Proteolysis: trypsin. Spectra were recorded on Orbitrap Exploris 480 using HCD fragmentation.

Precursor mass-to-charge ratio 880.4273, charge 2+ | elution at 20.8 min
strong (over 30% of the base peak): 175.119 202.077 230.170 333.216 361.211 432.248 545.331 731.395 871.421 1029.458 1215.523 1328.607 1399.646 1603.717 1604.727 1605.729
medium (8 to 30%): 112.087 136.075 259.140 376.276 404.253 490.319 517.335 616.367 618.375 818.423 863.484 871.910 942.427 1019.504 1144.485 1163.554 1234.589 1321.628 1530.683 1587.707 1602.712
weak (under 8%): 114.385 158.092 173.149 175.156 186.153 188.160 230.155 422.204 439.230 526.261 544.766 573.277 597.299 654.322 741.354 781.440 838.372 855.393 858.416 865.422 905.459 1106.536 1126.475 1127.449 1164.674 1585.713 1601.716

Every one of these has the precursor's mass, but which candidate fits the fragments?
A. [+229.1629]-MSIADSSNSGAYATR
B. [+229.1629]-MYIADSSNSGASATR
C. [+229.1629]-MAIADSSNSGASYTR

The answer is C, [+229.1629]-MAIADSSNSGASYTR. Matched b and y ions per candidate: 4 for A, 4 for B and 25 for C.

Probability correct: 99%
What each peak is: 1029.458 = y10, 230.170 = whole tag, 432.248 = b2, 731.395 = b5, 361.211 = b1, 1399.646 = y14, 1215.523 = y12, 545.331 = b3, 333.216 = a1, 175.119 = y1, 1328.607 = y13, 871.421 = precursor-H2O^2+, 1144.485 = y11, 616.367 = b4, 871.910 = precursor-NH3^2+, 404.253 = a2, 259.140 = y2-NH3, 136.075 = immonium Y, 1234.589 = b11, 517.335 = a3, 818.423 = b6, 1321.628 = b12, 1019.504 = b8, 942.427 = y9, 112.087 = immonium R-NH3, 1163.554 = b10, 741.354 = y7, 1106.536 = b9, 654.322 = y6, 855.393 = y8, 905.459 = b7, 526.261 = y4, 422.204 = y3-NH3, 439.230 = y3, 1127.449 = y11-NH3, 838.372 = y8-NH3, 1126.475 = y11-H2O, 597.299 = y5, 158.092 = y1-NH3